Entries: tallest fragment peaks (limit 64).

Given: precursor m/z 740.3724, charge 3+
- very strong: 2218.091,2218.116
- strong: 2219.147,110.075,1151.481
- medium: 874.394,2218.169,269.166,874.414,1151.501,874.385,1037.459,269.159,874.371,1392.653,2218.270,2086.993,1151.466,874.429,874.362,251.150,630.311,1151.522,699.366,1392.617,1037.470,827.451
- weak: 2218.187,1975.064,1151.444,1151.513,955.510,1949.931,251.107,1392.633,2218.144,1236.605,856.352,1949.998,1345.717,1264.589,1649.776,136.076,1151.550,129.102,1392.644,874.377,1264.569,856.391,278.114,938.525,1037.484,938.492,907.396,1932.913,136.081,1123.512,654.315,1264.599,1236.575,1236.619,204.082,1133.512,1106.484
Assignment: EDGRTLSDYNIQKESTLHL (90%)
Modified residues: none; Formula: C94H151N27O35; Precursor mass error: +4.0 ppm; Order not fixed by the main ion series: E1-D8, S15-L17, H18-L19
Ions assigned: 136.076 (imm(Y)), 251.150 (y2-H2O+), 269.159 (y2+), 654.315 (b6-H2O+), 699.366 (y6+), 827.451 (y7+), 856.391 (b8-H2O+), 874.394 (b8+), 938.492 (y8-NH3+), 955.510 (y8+), 1037.459 (b9+), 1123.512 (a10+), 1151.501 (b10+), 1264.589 (b11+), 1345.717 (y11+), 1392.644 (b12+), 1649.776 (b14+), 1932.913 (b17-H2O+)

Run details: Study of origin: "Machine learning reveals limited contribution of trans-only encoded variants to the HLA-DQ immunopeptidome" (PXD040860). Species sampled: Homo sapiens. Sample details: run type: fraction series; strain: IHW09084; material: HLA-homozygous B lymphoblastoid cells; medium: RPMI with 15% fetal bovine serum and sodium pyruvate; extract: HLA-DQ-bound peptides (SPVL3 antibody affinity eluate); fraction: RP-HPLC fraction 21. No protease was used to prepare these peptides. Instrument: TripleTOF 5600.